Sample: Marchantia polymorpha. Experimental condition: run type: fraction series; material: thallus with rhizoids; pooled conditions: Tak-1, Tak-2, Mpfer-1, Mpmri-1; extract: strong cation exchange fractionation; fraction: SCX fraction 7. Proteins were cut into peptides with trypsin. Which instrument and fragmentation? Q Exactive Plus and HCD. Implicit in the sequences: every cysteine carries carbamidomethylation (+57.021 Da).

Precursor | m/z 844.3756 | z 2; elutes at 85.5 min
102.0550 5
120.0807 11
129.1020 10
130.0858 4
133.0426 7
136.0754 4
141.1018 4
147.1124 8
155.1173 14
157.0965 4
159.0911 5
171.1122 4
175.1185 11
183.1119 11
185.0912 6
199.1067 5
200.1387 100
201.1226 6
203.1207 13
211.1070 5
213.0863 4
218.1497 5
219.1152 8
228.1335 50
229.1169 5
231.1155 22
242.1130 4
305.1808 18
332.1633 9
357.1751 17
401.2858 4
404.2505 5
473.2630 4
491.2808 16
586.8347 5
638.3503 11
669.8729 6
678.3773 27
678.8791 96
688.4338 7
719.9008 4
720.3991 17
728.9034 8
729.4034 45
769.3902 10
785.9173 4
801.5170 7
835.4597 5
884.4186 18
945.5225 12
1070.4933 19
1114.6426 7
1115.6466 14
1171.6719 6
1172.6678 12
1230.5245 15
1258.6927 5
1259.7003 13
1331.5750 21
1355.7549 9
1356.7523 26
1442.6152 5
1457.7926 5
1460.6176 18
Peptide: NIETCWDMFSVSAK (prob. 99%)
Modified residues: only the fixed ones
Formula: C73H110N18O24S2
Mass error: -0.9 ppm
Bonds covered: 12 of 13
Assignments: {"y1": 147.1124, "y2": 218.1497, "y3": 305.1808, "y4": 404.2505, "y5": 491.2808, "y6": 638.3503, "y7": 769.3902, "y8": 884.4186, "y9": 1070.4933, "y10": 1230.5245, "y11": 1331.5750, "y12": 1460.6176, "b2": 228.1335, "b3": 357.1751, "y1-18": 129.1020, "y1-17": 130.0858, "y2-17": 201.1226, "y12-18": 1442.6152, "b2-17": 211.1070, "a2": 200.1387, "imm. E": 102.0550, "imm. F": 120.0807, "imm. C(cam)": 133.0426, "imm. W": 159.0911}